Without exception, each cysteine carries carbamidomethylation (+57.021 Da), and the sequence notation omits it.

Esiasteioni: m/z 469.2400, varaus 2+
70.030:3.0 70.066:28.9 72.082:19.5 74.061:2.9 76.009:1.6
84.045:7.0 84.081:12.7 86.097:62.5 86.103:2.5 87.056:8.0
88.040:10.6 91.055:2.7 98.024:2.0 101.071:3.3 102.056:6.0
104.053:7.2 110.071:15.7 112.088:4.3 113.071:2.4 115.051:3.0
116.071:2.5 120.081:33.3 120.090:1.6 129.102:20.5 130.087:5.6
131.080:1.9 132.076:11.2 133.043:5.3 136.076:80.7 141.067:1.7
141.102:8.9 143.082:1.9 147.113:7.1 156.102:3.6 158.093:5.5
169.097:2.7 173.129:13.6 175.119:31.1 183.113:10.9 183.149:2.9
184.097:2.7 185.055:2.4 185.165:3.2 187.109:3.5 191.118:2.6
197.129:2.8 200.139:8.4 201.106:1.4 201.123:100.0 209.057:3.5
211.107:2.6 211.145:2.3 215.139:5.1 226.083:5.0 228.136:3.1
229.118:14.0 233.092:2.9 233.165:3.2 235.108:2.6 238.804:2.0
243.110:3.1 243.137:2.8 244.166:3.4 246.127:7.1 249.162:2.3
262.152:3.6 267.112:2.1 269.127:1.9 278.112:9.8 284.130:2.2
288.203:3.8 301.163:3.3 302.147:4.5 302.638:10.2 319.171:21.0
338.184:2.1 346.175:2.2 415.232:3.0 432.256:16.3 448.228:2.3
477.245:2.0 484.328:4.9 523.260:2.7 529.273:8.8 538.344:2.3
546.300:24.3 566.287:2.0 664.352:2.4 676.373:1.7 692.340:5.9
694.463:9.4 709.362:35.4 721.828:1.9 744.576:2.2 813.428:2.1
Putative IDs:
  DLYNLGSR, 0.99
Modifications: none; Calculated mass: 936.4665 Da; Intensity explained: 55%; Cleavages seen: 6 of 7; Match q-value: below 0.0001
What each peak is:
m/z 86.10: immonium L/I
m/z 87.06: immonium N
m/z 88.04: a1
m/z 112.09: immonium R-NH3
m/z 136.08: immonium Y
m/z 158.09: y1-NH3
m/z 175.12: y1
m/z 200.14: int NL-CO
m/z 201.12: a2
m/z 211.11: b2-H2O
m/z 228.14: int NL
m/z 229.12: b2
m/z 262.15: y2
m/z 278.11: int YN
m/z 301.16: y3-H2O
m/z 302.15: y3-NH3
m/z 319.17: y3
m/z 415.23: y4-NH3
m/z 432.26: y4
m/z 529.27: y5-NH3
m/z 546.30: y5
m/z 692.34: y6-NH3
m/z 709.36: y6

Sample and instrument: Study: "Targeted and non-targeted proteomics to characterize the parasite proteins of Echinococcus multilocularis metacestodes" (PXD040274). Species sampled: Echinococcus multilocularis. Experimental condition: material: metacestode vesicle tissue; method: nanoLC C18, Q Exactive, data-dependent label-free. Proteins were cut into peptides with trypsin. Peptides were fragmented with HCD.